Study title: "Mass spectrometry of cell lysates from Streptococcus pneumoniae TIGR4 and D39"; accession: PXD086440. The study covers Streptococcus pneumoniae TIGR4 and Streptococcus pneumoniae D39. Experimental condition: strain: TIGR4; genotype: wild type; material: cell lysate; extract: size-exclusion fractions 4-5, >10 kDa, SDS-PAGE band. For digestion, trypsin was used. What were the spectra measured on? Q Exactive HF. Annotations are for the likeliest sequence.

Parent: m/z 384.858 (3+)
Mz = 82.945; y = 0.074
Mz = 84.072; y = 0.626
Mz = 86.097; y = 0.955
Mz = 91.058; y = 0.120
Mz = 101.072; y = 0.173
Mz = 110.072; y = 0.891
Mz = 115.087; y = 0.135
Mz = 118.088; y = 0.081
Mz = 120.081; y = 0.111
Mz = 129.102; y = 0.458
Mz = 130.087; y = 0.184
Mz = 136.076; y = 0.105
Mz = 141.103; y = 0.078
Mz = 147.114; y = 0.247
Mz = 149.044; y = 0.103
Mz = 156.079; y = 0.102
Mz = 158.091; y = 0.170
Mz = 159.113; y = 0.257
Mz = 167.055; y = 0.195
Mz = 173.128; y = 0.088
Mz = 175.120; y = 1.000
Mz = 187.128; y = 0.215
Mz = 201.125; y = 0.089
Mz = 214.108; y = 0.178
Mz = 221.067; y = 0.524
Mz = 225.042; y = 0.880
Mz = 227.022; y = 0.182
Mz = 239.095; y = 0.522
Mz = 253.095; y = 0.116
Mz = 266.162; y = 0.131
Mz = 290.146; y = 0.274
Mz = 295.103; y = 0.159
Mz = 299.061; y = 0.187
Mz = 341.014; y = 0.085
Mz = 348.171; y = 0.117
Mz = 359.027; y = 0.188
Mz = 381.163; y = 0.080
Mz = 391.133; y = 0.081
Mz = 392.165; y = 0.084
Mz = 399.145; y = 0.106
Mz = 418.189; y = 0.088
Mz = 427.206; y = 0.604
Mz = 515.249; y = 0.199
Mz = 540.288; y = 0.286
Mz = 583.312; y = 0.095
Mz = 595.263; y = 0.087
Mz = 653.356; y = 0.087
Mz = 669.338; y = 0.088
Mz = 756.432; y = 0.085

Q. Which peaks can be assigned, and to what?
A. L/I immonium = 86.097; H immonium = 110.072; y1-17 = 158.091; y1 = 175.120; y3(2+) = 214.108; y2 = 290.146; b3 = 399.145; y3 = 427.206; y4 = 540.288; b5-18 = 595.263

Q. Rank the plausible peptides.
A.
1. M(ox)NHTIIHDR	99%

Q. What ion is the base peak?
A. That's y1 at m/z 175.120, in other words the last residue (R), charge 1+.